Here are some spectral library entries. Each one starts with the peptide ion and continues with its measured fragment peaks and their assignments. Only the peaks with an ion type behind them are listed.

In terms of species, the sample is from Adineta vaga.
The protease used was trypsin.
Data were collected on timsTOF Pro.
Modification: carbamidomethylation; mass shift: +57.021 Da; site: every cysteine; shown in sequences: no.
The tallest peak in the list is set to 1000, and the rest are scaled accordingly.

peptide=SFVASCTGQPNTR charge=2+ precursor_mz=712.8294
334.18 : 252 (b3+)
405.21 : 193 (b4+)
487.26 : 269 (y4+)
546.25 : 136 (y10++)
595.79 : 176 (y11++)
672.34 : 635 (y6+)
703.82 : 298 (parent-H2O++)
704.31 : 277 (parent-NH3++)
756.36 : 133 (y7-NH3+)
773.39 : 408 (y7+)
933.42 : 624 (y8+)
1020.45 : 368 (y9+)
1091.50 : 1000 (y10+)
1190.54 : 187 (y11+)
Confidence: almost certain